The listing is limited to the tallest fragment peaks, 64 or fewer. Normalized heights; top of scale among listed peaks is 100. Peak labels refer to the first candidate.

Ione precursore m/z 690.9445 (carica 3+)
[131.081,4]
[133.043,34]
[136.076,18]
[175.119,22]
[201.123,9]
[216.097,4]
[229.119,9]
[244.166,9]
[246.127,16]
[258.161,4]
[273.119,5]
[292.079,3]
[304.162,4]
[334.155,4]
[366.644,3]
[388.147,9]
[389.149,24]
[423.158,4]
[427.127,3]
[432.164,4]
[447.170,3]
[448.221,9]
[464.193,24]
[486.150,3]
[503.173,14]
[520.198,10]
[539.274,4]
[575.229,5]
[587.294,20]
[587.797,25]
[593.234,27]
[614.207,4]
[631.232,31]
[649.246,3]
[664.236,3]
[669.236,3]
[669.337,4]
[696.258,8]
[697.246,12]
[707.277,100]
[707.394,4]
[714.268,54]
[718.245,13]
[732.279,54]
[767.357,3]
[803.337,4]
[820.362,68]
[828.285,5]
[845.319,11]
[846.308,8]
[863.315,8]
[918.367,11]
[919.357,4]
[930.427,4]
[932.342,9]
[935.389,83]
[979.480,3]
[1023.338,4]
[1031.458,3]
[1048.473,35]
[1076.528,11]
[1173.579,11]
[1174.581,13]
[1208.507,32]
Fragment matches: 707.28 is y5+, 935.39 is y7+, 820.36 is y6+, 714.27 is b6-H2O+, 732.28 is b6+, 1048.47 is y8+, 133.04 is imm C(cam), 1208.51 is y9+, 631.23 is b5+, 593.23 is y4+, 389.15 is int(C(+57.02)LD), 464.19 is y3+, 175.12 is y1+, 503.17 is b4+, 918.37 is y7-NH3+, 201.12 is int(LD-CO), 388.15 is b3+, 229.12 is int(LD), 863.32 is b7+, 575.23 is y4-H2O+, 273.12 is b2+, 131.08 is a1+, 803.34 is y6-NH3+, 304.16 is y2+, 614.21 is b5-NH3+, 292.08 is int(MC(+57.02)), 447.17 is y3-NH3+, 486.15 is b4-NH3+
Ranked matches:
* (+57.02)-TNDDQTMC(+57.02)LDINEC(+57.02)ER (more likely than not, 70%)
Measured neutral mass: 2069.812 Da

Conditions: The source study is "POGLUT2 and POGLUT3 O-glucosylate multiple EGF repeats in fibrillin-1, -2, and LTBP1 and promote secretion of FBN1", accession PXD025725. Source species: Homo sapiens. Recorded for this sample: strain: HEK293T; material: recombinant protein purified from conditioned medium; genotype: wild type; protein: FBN1 C-terminal fragment. Cleavage enzyme: trypsin. Instrument: Q Exactive; fragmentation: HCD.